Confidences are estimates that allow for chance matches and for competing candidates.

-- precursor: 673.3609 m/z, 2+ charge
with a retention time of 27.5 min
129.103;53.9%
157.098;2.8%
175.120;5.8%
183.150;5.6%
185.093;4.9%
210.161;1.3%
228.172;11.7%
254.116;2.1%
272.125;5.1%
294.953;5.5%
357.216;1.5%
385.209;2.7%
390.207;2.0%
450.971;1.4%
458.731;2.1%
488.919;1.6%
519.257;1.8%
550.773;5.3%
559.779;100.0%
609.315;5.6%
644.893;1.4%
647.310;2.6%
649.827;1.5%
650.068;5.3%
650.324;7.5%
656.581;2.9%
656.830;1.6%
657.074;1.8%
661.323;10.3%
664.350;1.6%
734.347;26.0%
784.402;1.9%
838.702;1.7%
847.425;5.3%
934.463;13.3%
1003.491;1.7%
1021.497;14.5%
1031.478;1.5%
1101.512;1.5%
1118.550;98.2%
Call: KVPSSISQEQSR
Certainty: 99%
Formula: C55H96N18O21
Calculated mass: 1344.6997 Da
Precursor error: +5.6 ppm
Bonds covered: 10 of 11
Order taken from the database: Q10-S11
Fragment matches:
559.779: y10^2
1118.550: y10
734.347: y6
1021.497: y9
934.463: y8
228.172: b2
175.120: y1
609.315: y11^2
847.425: y7
550.773: y10-H2O^2
272.125: int. PSS
185.093: int. PS
157.098: int. PS-CO
385.209: int. PSSI
647.310: y5
458.731: y8-H2O^2
254.116: int. PSS-H2O
390.207: y3
519.257: y4
1003.491: y9-H2O
664.350: prec-H2O^2
1101.512: y10-NH3
210.161: b2-H2O

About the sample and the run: The sample material stems from Homo sapiens. Ions fragmented via HCD.